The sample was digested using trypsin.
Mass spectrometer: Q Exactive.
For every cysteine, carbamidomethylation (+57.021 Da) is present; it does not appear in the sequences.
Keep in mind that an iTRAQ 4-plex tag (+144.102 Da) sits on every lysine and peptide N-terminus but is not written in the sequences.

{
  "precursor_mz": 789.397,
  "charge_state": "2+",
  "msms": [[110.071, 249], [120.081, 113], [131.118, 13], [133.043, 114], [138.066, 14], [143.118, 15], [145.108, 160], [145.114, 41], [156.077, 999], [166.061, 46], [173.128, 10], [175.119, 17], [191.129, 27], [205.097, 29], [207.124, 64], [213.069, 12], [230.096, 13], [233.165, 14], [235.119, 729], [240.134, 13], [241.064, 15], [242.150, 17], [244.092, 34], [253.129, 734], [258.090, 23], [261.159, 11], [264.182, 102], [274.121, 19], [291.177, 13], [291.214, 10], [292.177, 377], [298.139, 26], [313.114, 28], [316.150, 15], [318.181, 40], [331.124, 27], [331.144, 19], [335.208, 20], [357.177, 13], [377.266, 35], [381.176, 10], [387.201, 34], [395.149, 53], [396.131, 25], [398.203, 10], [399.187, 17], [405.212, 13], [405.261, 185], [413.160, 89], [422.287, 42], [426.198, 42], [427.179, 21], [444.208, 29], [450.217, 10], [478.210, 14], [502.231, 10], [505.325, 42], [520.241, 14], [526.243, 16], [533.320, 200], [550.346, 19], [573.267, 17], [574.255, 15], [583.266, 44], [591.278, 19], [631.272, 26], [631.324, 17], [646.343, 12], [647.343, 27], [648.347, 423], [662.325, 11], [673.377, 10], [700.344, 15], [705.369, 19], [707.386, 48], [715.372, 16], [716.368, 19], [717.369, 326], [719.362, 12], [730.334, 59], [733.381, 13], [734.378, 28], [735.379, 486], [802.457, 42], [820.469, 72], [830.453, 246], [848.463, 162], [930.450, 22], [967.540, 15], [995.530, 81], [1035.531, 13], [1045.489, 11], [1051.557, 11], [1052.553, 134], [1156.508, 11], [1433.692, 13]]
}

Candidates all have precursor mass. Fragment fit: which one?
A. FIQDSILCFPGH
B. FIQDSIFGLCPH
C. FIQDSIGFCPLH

Option B, FIQDSIFGLCPH.

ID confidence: almost certain, 99%
Marked peaks:
156.077: y1
253.129: y2
413.160: y3
526.243: y4
583.266: y5
730.334: y6
930.450: y8
292.177: b1
405.261: b2
533.320: b3
648.347: b4
735.379: b5
848.463: b6
995.530: b7
1052.553: b8
138.066: y1-H2O
235.119: y2-H2O
395.149: y3-H2O
1156.508: y10-NH3
631.324: b4-NH3
717.369: b5-H2O
830.453: b6-H2O
1035.531: b8-NH3
264.182: a1
377.266: a2
505.325: a3
707.386: a5
820.469: a6
967.540: a7
205.097: int FG
230.096: int CP-CO
233.165: int IF-CO
242.150: int IQ
244.092: int QD
258.090: int CP
261.159: int IF
274.121: int LC
298.139: int DSI-H2O
313.114: int QDS-H2O
316.150: int DSI
318.181: int IFG
331.124: int QDS
331.144: int GLC
357.177: int IQD
405.212: int SIFG
444.208: int IQDS
478.210: int FGLC
110.071: H immonium
120.081: F immonium
133.043: C(cam) immonium
145.108: cleaved tag